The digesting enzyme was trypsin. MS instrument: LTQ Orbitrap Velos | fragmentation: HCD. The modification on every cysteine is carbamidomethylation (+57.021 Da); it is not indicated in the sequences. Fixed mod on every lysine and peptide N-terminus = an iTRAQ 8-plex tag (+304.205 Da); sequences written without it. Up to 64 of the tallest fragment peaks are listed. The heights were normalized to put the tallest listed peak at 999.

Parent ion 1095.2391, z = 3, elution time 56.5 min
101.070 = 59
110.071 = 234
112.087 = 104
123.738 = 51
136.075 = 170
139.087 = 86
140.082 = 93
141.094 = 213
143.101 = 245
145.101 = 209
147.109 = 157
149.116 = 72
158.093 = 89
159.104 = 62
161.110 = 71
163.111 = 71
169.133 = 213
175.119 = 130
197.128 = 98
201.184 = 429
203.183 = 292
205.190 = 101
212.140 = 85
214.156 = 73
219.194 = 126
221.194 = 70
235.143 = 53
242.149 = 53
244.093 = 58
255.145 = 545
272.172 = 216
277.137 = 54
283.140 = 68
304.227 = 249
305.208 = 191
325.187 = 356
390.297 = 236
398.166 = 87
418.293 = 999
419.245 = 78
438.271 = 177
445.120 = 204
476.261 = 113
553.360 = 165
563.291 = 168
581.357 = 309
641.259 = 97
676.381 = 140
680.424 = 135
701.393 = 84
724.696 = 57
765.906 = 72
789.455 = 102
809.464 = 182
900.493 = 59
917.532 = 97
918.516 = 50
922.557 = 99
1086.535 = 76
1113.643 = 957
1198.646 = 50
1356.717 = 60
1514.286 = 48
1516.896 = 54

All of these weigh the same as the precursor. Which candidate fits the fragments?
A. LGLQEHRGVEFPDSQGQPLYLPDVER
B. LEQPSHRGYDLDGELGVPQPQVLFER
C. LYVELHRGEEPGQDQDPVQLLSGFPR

Option: C; peptide: LYVELHRGEEPGQDQDPVQLLSGFPR. Match counts for b and y ions: 2 for A, 4 for B and 17 for C.

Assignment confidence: very high, 99%
Ion assignments: y1 at 175.119; y2 at 272.172; y3 at 419.245; y4 at 476.261; y5 at 563.291; y6 at 676.381; y7 at 789.455; y8 at 917.532; y10 at 1113.643; y12 at 1356.717; b1 at 418.293; b2 at 581.357; b3 at 680.424; b4 at 809.464; b5 at 922.557; b9^2 at 701.393; b10^2 at 765.906; y1-NH3 at 158.093; y2-NH3 at 255.145; y8-NH3 at 900.493; a1 at 390.297; a2 at 553.360; PV-CO internal at 169.133; PV internal at 197.128; QL-CO internal at 214.156; QL internal at 242.149; QD internal at 244.093; PGQ internal at 283.140; PVQ internal at 325.187; PGQD internal at 398.166; PVQL internal at 438.271; PGQDQD internal at 641.259; Q immonium at 101.070; H immonium at 110.071; R-NH3 immonium at 112.087; Y immonium at 136.075; whole tag at 305.208